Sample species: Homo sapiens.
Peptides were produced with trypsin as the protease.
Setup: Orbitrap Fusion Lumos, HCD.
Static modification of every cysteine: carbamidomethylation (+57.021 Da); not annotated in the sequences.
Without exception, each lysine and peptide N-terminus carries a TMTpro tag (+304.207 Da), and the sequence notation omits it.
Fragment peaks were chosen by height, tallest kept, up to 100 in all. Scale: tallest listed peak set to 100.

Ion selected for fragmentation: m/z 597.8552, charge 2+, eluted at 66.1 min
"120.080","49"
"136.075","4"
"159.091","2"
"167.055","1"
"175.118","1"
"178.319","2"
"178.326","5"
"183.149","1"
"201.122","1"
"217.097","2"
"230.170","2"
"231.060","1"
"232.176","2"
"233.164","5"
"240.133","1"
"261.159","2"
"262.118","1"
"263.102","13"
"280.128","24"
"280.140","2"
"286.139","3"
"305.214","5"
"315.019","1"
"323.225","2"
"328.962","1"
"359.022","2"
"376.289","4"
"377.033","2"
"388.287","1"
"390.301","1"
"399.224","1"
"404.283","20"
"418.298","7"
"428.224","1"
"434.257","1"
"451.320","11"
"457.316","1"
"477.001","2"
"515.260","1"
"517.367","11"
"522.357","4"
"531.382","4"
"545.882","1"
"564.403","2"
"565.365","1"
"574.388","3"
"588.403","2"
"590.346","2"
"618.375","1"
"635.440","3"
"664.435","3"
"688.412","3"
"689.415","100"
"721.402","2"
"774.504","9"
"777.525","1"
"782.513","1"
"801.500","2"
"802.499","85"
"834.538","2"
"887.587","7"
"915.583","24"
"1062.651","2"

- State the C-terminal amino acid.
  It is asparagine (N).

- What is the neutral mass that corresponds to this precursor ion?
  From (m/z − 1.00728) × 2 we get 1193.696 Da.

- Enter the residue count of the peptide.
  It has 8 residues.

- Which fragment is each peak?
  280.128 y2
404.283 b1
517.367 b2
574.388 b3
689.415 b4
802.499 b5
915.583 b6
1062.651 b7
262.118 y2-18
263.102 y2-17
376.289 a1
774.504 a5
887.587 a6
233.164 int IF-28
261.159 int IF
286.139 int LGD
399.224 int LGDL
120.080 F immonium
305.214 tag ion

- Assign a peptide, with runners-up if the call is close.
  VLGDLIFN, 99%

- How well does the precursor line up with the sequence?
  Calc. m/z 597.8563, error -1.9 ppm.

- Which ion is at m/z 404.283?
  Ion: b1. m/z: 404.283. Corresponds to the first residue (V), charge 1+.